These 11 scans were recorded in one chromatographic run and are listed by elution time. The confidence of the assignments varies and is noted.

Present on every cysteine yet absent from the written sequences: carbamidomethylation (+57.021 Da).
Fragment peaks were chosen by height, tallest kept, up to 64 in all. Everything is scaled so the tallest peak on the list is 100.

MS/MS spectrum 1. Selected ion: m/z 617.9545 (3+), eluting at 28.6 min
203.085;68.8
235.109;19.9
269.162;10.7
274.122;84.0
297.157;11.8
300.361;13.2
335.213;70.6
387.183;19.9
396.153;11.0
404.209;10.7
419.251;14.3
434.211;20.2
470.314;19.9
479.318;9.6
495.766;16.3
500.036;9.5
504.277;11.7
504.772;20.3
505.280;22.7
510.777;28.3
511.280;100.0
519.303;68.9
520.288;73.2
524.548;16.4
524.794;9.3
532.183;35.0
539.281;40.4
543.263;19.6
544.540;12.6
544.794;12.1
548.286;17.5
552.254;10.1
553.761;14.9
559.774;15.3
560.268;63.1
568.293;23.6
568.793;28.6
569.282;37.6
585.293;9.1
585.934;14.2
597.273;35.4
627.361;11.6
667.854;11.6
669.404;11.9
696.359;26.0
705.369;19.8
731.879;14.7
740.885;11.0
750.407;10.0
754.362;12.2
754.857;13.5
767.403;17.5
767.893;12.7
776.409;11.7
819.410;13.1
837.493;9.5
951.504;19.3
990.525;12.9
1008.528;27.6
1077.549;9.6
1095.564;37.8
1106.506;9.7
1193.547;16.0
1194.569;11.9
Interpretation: MAAAGGTVSGPSS[Phospho]ACK[Label:2H(4)]PGR[Label:13C(6)] (confidence 55%) / MAAAGGTVSGPS[Phospho]SACK[Label:2H(4)]PGR[Label:13C(6)] (confidence 35%)
Organism: Homo sapiens
Ion assignments for the first candidate: 335.213 (y3 +PGR[Label:13C(6)]); 627.361 (y5 +CK[Label:2H(4)]); 1106.506 (y10); 553.761 (y10++); 1193.547 (y11 +S); 597.273 (y11++); 754.362 (y15++); 203.085 (b2 +MA); 274.122 (b3 +A); 951.504 (y9-H3PO4); 1008.528 (y10-H3PO4); 504.772 (y10-H3PO4++); 1095.564 (y11-H3PO4); 548.286 (y11-H3PO4++); 705.369 (y15-H3PO4++); 740.885 (y16-H3PO4++); 776.409 (y17-H3PO4++); 585.293 (precursor-H3PO4+++); 754.857 (y15++ isotope)

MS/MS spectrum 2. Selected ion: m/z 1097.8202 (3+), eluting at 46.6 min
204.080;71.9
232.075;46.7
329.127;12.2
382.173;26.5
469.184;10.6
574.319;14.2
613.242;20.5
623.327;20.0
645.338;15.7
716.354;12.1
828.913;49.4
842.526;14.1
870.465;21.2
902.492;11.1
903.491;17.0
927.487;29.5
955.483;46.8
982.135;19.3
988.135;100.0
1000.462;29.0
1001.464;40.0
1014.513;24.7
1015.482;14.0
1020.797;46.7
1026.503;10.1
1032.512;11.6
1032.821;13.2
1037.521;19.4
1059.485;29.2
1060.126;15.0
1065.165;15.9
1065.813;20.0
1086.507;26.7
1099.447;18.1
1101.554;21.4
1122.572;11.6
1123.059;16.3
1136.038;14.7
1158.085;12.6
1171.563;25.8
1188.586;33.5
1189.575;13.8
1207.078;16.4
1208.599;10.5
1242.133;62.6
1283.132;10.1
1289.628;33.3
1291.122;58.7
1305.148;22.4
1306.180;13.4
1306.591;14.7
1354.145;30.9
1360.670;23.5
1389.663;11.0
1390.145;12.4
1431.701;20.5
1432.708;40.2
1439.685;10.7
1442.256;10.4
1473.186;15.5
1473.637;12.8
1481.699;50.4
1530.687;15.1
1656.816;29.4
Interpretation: CAPSAGS[Phospho]PAAAVGR[Label:13C(6)]ES[Phospho]PGAAATSSSGPQAQQHR[Label:13C(6)] (confidence 98%)
Mods: phosphorylation on S7, a heavy SILAC label on R14, phosphorylation on S16 and a heavy SILAC label on R33
Precursor mass error: +1.8 ppm
Intensity explained: 58%
Cleavages seen: 17 of 32
Organism: Homo sapiens
Residues whose order the peaks leave open: C1-A2, S4-S7, P8-A9, G13-S16, P17-A19, P27-A29, Q30-R33
Ion assignments: 574.319 (y4); 870.465 (y7 +PQA); 927.487 (y8 +G); 1014.513 (y9 +S); 1101.554 (y10 +S); 1188.586 (y11 +S); 1289.628 (y12 +T); 1360.670 (y13 +A); 1431.701 (y14 +A); 716.354 (y14++); 1656.816 (y17 +PGA); 828.913 (y17++); 1086.507 (y21++); 1136.038 (y22++ +V); 1171.563 (y23++ +A); 1207.078 (y24++ +A); 1291.122 (y26++ +PA); 1530.687 (y31++); 1020.797 (y31+++); 232.075 (b2 +CA); 329.127 (b3 +P); 1037.521 (y21-H3PO4++); 1122.572 (y23-H3PO4++); 1158.085 (y24-H3PO4++); 1242.133 (y26-H3PO4++); 1354.145 (y28-H3PO4++); 1389.663 (y29-H3PO4++); 1473.637 (y30-NH3++); 1481.699 (y31-H3PO4++); 469.184 (b5-H2O); 613.242 (b7-H3PO4); 204.080 (a2); 1065.165 (precursor-H3PO4+++)

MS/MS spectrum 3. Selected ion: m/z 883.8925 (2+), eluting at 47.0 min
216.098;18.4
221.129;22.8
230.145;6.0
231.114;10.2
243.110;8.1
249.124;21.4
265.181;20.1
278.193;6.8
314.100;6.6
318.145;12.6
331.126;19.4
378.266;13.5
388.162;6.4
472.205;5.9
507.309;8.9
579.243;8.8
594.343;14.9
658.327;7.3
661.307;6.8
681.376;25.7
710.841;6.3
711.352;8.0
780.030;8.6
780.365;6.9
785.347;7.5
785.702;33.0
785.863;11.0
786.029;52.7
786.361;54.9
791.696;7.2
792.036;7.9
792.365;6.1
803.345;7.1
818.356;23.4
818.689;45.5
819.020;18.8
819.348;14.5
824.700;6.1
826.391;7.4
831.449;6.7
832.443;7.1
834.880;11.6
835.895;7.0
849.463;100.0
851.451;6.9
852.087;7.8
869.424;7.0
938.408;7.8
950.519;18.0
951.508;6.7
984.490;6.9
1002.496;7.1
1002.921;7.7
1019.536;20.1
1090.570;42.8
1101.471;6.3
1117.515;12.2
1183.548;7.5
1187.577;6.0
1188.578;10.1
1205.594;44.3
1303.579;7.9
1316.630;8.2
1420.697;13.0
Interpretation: FTSQDAS[Phospho]TPASSELNK[Label:2H(4)] (confidence 95%) / FTSQDAST[Phospho]PASSELNK[Label:2H(4)] (confidence 5%)
Mods: phosphorylation on S7 and a SILAC label on K16
Precursor mass error: -0.3 ppm
Intensity explained: 50%
Cleavages seen: 11 of 15
Organism: Homo sapiens
Residues whose order the peaks leave open: F1-T2, S3-Q4, P9-A10, N15-K16
Ion assignments for the first candidate: 265.181 (y2 +NK[Label:2H(4)]); 378.266 (y3 +L); 507.309 (y4 +E); 594.343 (y5 +S); 681.376 (y6 +S); 849.463 (y8 +PA); 950.519 (y9 +T); 1117.515 (y10 +S[Phospho]); 1303.579 (y12 +DA); 249.124 (b2 +FT); 579.243 (b5 +SQD); 831.449 (y8-H2O); 832.443 (y8-NH3); 1019.536 (y10-H3PO4); 1090.570 (y11-H3PO4); 1205.594 (y12-H3PO4); 1420.697 (y14-H3PO4); 710.841 (y14-H3PO4++); 231.114 (b2-H2O); 318.145 (b3-H2O); 221.129 (a2); 216.098 (internal SQ); 331.126 (internal SQD); 472.205 (internal PASSE)

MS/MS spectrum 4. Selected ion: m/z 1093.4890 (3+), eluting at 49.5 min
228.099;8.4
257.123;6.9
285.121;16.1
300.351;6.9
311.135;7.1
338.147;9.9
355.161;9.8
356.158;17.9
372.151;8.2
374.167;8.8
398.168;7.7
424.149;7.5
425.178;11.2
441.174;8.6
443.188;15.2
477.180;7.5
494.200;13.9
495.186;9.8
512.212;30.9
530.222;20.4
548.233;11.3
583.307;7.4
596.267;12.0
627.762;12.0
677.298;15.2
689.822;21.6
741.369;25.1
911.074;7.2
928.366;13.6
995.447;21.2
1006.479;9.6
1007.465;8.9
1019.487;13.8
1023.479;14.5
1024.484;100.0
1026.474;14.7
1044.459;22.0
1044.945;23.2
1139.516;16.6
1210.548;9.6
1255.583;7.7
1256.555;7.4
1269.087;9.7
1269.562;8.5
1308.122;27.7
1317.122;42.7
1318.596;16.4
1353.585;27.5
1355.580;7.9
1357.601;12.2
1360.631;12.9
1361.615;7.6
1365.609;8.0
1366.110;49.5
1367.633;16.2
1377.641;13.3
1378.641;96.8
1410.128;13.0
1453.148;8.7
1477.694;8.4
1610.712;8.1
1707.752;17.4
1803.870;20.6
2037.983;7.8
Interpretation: AGSSASSPPSASSS[Phospho]PHPSAAVPAADPADSASGSSNK[Label:2H(4)] (confidence 35%) / AGSSASSPPSAS[Phospho]SSPHPSAAVPAADPADSASGSSNK[Label:2H(4)] (confidence 20%) / AGSSASSPPS[Phospho]ASSSPHPSAAVPAADPADSASGSSNK[Label:2H(4)] (confidence 20%) / AGSSASSPPSASS[Phospho]SPHPSAAVPAADPADSASGSSNK[Label:2H(4)] (confidence 10%)
Organism: Homo sapiens
Ion assignments for the first candidate: 583.307 (y6); 741.369 (y8 +SA); 1024.484 (y11 +PAD); 1139.516 (y12 +D); 1210.548 (y13 +A); 1378.641 (y15 +PA); 689.822 (y15++); 1477.694 (y16 +V); 1803.870 (y20); 2037.983 (y22 +PH); 1019.487 (y22++); 1366.110 (y29++); 1453.148 (y31++ +SS); 374.167 (b5); 548.233 (b7 +SS); 1006.479 (y11-H2O); 1007.465 (y11-NH3); 1360.631 (y15-H2O); 1361.615 (y15-NH3); 1317.122 (y29-H3PO4++); 1357.601 (y29-NH3++); 285.121 (b4-H2O); 356.158 (b5-H2O); 443.188 (b6-H2O); 530.222 (b7-H2O); 355.161 (internal PAAD)

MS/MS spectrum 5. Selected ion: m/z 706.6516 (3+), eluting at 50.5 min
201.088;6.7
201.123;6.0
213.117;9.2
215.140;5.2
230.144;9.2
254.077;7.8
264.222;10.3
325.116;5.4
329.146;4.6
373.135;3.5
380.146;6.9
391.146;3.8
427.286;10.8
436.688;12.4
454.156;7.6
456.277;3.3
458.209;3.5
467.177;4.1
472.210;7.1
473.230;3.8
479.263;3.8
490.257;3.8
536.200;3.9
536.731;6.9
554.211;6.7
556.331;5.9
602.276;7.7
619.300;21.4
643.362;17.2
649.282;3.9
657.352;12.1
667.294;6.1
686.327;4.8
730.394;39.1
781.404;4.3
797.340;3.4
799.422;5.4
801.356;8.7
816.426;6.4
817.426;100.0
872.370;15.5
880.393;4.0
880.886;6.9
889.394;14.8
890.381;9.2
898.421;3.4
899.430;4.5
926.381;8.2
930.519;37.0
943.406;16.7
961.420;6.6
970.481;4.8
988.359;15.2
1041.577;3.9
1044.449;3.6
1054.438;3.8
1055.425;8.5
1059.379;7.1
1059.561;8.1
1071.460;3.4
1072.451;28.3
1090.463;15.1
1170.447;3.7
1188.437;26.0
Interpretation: K[Label:2H(4)]DNQES[Phospho]SDAELSSSEYIK[Label:2H(4)] (confidence 70%) / K[Label:2H(4)]DNQESS[Phospho]DAELSSSEYIK[Label:2H(4)] (confidence 30%)
Organism: Homo sapiens
Ion assignments for the first candidate: 264.222 (y2 +IK[Label:2H(4)]); 427.286 (y3 +Y); 556.331 (y4 +E); 643.362 (y5 +S); 730.394 (y6 +S); 817.426 (y7 +S); 930.519 (y8 +L); 1059.561 (y9 +E); 490.257 (b4); 619.300 (b5 +E); 988.359 (b8 +S[Phospho]SD); 1188.437 (b10 +AE); 799.422 (y7-H2O); 230.144 (b2-H2O); 473.230 (b4-NH3); 602.276 (b5-NH3); 890.381 (b8-H3PO4); 961.420 (b9-H3PO4); 1090.463 (b10-H3PO4); 797.340 (b15-H3PO4++); 201.088 (internal AE); 201.123 (internal LS); 380.146 (internal SEY); 391.146 (internal SSSE); 467.177 (internal SSEY)

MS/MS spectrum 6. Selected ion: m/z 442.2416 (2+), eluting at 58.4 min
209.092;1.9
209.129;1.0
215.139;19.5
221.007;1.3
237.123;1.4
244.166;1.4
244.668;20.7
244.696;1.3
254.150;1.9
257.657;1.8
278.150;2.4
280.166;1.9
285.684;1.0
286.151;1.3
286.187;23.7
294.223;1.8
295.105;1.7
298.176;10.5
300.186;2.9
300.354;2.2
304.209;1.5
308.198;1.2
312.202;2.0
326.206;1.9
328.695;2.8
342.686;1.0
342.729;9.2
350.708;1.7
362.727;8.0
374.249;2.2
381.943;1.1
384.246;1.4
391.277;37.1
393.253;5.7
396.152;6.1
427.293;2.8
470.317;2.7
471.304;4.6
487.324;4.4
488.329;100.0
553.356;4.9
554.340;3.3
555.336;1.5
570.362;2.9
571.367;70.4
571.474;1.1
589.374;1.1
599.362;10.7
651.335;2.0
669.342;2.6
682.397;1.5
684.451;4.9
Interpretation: TLT[Phospho]PPLR[Label:13C(6)] (confidence 99%)
Mods: phosphorylation on T3 and a heavy SILAC label on R7
Precursor mass error: +1.7 ppm
Intensity explained: 80%
Cleavages seen: 4 of 6
Organism: Homo sapiens
Residues whose order the peaks leave open: T1-L2, L6-R7
Ion assignments: 294.223 (y2 +LR[Label:13C(6)]); 391.277 (y3 +P); 488.329 (y4 +P); 244.668 (y4++); 669.342 (y5 +T[Phospho]); 215.139 (b2 +TL); 396.152 (b3 +T[Phospho]); 374.249 (y3-NH3); 470.317 (y4-H2O); 471.304 (y4-NH3); 571.367 (y5-H3PO4); 651.335 (y5-H2O); 286.187 (y5-H3PO4++); 684.451 (y6-H3PO4); 342.729 (y6-H3PO4++); 298.176 (b3-H3PO4); 393.253 (precursor-H3PO4++); 295.105 (internal LT[Phospho]); 308.198 (internal PPL)

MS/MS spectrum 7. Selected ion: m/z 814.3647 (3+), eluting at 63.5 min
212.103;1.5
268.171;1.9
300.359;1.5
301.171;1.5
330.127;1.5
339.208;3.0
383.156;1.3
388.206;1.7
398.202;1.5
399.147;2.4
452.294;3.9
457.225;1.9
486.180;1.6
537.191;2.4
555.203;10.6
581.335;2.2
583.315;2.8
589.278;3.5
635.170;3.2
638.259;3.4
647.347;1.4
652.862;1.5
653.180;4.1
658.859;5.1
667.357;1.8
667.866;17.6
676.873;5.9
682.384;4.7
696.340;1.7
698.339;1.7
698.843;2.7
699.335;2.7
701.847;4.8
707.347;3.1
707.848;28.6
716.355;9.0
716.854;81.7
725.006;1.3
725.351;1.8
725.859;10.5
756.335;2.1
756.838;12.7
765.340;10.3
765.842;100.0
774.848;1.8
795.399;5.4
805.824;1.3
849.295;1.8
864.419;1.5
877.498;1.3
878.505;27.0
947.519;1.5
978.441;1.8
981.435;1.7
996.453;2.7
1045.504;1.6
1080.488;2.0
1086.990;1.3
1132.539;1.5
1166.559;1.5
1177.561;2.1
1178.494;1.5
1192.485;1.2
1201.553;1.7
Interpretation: GLPNGPTHAFSSPSES[Phospho]PDSTVDR[Label:13C(6)] (confidence 80%) / GLPNGPTHAFSSPS[Phospho]ESPDSTVDR[Label:13C(6)] (confidence 5%)
Organism: Homo sapiens
Ion assignments for the first candidate: 583.315 (y5); 698.339 (y6 +D); 795.399 (y7 +P); 398.202 (y7++); 638.259 (y11++); 268.171 (b3 +GLP); 1166.559 (b12); 864.419 (y8-H3PO4); 1080.488 (y10-H3PO4); 1177.561 (y11-H3PO4); 589.278 (y11-H3PO4++); 981.435 (y19-H3PO4++); 1086.990 (y21-H3PO4++); 774.848 (b16-H3PO4++)

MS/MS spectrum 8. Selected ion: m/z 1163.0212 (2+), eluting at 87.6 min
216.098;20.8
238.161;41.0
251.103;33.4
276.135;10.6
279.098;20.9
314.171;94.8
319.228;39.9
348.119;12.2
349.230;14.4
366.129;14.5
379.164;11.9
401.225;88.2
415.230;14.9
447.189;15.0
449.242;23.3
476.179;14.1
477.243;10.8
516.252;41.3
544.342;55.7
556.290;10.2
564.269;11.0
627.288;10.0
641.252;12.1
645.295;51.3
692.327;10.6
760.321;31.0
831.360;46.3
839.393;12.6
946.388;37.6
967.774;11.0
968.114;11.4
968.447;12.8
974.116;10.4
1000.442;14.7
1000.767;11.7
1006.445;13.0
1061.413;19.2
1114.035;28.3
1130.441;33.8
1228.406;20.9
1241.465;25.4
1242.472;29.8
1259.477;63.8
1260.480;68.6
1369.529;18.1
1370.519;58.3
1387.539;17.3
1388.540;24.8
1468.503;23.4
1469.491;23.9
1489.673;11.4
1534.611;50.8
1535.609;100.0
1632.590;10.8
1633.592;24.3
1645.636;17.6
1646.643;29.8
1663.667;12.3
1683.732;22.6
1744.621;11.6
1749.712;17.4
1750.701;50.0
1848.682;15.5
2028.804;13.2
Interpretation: T[Phospho]FGHLSLGQICCPDDPQPAK[Label:2H(4)] (confidence 25%) / TFGHLS[Phospho]LGQICCPDDPQPAK[Label:2H(4)] (confidence 15%) / something else (confidence 60%)
Ion assignments for the first candidate: 319.228 (y3 +PAK[Label:2H(4)]); 544.342 (y5 +PQ); 1489.673 (y13); 1534.611 (b13-NH3); 1683.732 (b15-H3PO4); 1114.035 (precursor-H3PO4++)

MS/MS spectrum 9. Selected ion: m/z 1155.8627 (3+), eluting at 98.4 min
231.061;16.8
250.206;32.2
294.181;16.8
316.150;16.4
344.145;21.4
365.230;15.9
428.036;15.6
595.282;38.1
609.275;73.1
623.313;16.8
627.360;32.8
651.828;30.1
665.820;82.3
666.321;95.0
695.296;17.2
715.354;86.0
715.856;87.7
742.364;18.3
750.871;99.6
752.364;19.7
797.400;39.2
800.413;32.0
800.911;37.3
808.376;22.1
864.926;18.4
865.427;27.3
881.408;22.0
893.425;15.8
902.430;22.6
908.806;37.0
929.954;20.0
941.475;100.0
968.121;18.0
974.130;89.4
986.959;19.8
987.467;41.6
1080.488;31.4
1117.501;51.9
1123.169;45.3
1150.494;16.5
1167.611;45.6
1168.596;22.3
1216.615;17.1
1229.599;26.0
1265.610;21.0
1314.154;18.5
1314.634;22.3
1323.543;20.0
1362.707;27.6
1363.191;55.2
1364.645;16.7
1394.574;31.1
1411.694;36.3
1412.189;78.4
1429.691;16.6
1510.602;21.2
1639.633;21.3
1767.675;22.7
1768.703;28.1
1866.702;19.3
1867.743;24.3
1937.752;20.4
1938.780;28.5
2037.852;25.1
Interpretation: DDLSDPPVASSCISEK[Label:2H(4)]S[Phospho]PR[Label:13C(6)]S[Phospho]PQLSDFGLER[Label:13C(6)] (confidence 60%) / DDLSDPPVASSCIS[Phospho]EK[Label:2H(4)]SPR[Label:13C(6)]S[Phospho]PQLSDFGLER[Label:13C(6)] (confidence 10%) / DDLSDPPVAS[Phospho]SCISEK[Label:2H(4)]SPR[Label:13C(6)]S[Phospho]PQLSDFGLER[Label:13C(6)] (confidence 5%) / DDLSDPPVASS[Phospho]CISEK[Label:2H(4)]SPR[Label:13C(6)]S[Phospho]PQLSDFGLER[Label:13C(6)] (confidence 5%) / something else (confidence 20%)
Organism: Homo sapiens
Ion assignments for the first candidate: 627.360 (y5); 1167.611 (y10); 797.400 (y13++ +PR[Label:13C(6)]S[Phospho]); 231.061 (b2 +DD); 344.145 (b3 +L); 1229.599 (y21-H3PO4++); 1314.634 (y23-H3PO4++); 1363.191 (y24-H3PO4++); 1411.694 (y25-H3PO4++); 316.150 (a3); 1412.189 (y25-H3PO4++ isotope)

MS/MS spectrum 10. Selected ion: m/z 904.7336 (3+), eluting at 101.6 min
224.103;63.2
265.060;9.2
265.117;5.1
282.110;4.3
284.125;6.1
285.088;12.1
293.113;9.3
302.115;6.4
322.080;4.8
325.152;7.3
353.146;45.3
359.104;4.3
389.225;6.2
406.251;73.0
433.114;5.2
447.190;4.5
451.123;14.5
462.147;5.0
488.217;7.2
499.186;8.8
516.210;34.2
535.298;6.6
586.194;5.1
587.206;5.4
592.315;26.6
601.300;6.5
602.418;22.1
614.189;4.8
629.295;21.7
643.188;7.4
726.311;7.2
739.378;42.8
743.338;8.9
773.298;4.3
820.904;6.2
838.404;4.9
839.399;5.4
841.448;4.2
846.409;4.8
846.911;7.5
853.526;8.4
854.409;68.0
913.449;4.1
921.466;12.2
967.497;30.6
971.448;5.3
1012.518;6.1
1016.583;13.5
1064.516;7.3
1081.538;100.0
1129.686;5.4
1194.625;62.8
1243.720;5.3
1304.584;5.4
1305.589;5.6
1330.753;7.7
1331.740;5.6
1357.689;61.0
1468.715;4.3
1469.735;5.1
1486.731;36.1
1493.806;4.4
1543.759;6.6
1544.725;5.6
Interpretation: WDCES[Phospho]ICSTYSNLYNHPQLIK[Label:2H(4)] (confidence 90%)
Mods: phosphorylation on S5 and a SILAC label on K21
Precursor mass error: +3.3 ppm
Intensity explained: 10%
Cleavages seen: 11 of 20
Organism: Homo sapiens
Residues whose order the peaks leave open: W1-D2, E4-I6, S8-T9, N15-H16, P17-K21
Ion assignments: 602.418 (y5); 853.526 (y7 +NH); 1016.583 (y8 +Y); 1129.686 (y9 +L); 1243.720 (y10 +N); 1330.753 (y11 +S); 1493.806 (y12 +Y); 841.448 (y14++ +ST); 921.466 (y15++ +C); 302.115 (b2 +WD); 462.147 (b3 +C); 1012.518 (y17-H3PO4++); 773.298 (b6-H3PO4)

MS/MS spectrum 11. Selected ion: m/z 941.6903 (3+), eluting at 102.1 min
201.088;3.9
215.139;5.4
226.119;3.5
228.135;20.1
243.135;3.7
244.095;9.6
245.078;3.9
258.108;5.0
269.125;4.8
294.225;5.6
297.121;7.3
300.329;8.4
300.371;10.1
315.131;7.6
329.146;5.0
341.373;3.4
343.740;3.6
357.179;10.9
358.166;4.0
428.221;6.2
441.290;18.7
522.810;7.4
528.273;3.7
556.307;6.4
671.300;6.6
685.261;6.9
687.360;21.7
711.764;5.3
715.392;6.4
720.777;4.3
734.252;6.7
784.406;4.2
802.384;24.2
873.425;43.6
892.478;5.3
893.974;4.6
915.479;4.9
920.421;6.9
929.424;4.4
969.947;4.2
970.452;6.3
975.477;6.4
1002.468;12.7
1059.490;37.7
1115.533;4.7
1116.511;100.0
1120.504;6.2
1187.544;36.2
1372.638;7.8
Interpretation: VQEAQDSDS[Phospho]DS[Phospho]EGGAAGGEADMDFLR[Label:13C(6)] (confidence 35%) / VQEAQDS[Phospho]DSDS[Phospho]EGGAAGGEADMDFLR[Label:13C(6)] (confidence 30%) / VQEAQDS[Phospho]DS[Phospho]DSEGGAAGGEADMDFLR[Label:13C(6)] (confidence 30%)
Organism: Homo sapiens
Ion assignments for the first candidate: 294.225 (y2 +LR[Label:13C(6)]); 441.290 (y3 +F); 687.360 (y5 +MD); 802.384 (y6 +D); 873.425 (y7 +A); 1002.468 (y8 +E); 1059.490 (y9 +G); 1116.511 (y10 +G); 1187.544 (y11 +A); 1372.638 (y14 +GGA); 228.135 (b2 +VQ); 357.179 (b3 +E); 428.221 (b4 +A); 671.300 (b6 +QD); 201.088 (internal EA); 244.095 (internal QD); 258.108 (internal QE); 315.131 (internal AQD); 329.146 (internal QEA)

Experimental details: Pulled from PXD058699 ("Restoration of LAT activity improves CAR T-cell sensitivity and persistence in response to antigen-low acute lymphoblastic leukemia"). Origin (species): Homo sapiens. The sample: strain: Jurkat (CD22BBz CAR clone) co-incubated with NALM6; material: cells; time: 15 min co-incubation; extract: phosphopeptides (TiO2 and Fe-NTA enrichment); fraction: high pH fraction 6. Enzymatic digestion was performed using trypsin. Mass spectrometer Q Exactive HF-X, fragmentation HCD.